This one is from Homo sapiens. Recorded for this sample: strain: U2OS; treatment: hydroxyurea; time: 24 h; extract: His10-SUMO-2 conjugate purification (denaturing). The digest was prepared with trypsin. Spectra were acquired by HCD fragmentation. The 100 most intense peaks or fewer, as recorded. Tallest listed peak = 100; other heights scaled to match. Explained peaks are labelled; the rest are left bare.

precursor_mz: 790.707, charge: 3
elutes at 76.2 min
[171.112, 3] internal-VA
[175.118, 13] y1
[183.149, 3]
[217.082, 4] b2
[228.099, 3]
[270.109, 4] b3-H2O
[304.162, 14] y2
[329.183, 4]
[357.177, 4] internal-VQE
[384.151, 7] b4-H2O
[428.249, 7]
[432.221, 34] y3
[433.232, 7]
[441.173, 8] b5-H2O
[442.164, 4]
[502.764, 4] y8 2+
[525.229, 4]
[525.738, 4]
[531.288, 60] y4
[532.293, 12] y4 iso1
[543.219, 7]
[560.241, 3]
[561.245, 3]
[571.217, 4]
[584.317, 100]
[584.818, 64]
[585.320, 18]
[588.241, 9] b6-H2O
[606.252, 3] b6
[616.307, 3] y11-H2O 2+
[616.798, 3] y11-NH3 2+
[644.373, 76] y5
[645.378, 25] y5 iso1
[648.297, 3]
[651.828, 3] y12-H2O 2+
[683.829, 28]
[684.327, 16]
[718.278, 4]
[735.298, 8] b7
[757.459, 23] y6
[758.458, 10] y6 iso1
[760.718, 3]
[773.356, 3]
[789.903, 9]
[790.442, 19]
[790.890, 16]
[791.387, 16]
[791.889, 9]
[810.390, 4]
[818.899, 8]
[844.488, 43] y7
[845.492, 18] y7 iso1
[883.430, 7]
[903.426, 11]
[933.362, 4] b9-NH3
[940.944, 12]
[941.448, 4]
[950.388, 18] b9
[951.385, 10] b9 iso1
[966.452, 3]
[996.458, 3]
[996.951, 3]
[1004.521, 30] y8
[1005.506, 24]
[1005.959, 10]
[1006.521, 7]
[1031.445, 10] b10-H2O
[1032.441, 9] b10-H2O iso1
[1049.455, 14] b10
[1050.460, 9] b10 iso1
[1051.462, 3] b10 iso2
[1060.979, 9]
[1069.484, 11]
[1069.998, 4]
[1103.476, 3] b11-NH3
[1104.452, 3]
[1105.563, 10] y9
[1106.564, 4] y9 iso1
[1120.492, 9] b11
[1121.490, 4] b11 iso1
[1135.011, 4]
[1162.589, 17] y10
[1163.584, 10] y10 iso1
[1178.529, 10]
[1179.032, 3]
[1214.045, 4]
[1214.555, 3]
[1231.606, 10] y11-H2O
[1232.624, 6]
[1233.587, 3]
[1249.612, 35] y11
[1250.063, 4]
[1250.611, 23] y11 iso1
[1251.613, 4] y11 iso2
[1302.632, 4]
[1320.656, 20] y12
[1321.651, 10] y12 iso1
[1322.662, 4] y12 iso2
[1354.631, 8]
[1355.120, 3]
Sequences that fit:
1. ESANGFETNVASGTC(cam)SIIVQER isolated at M+1 (90%)
Modifications: carbamidomethylation on C15; Calculated mass: 2368.0965 Da; Intensity explained: 55%; Source protein: AT-rich interactive domain-containing protein 4A (ARID4A, P29374); Residues: 1044-1065; Species: Homo sapiens; Order not shown by the fragments: E1-S2, A3-F6, T8-N9